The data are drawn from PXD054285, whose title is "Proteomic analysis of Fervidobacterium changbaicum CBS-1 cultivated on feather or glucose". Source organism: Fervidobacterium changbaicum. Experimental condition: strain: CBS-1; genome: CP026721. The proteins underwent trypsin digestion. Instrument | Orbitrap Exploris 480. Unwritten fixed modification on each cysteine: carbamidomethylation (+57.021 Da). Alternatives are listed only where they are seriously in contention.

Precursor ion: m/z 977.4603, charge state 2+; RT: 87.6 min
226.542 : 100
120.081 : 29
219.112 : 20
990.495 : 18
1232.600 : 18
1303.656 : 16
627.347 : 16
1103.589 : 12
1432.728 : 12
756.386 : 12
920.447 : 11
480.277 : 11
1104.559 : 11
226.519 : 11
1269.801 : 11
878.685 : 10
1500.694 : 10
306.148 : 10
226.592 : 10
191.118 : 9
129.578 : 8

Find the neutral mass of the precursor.
M = (m/z − 1.00728) × 2 = 1952.906 Da.

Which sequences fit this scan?
FASSEEAEIAYEFGYIK (confidence 99%)

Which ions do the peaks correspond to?
imm(F) 120.081 | b2+ 219.112 | y8+ 990.495 | y10+ 1232.600 | y11+ 1303.656 | y5+ 627.347 | y9+ 1103.589 | y12+ 1432.728 | y6+ 756.386 | y4+ 480.277 | b3+ 306.148 | a2+ 191.118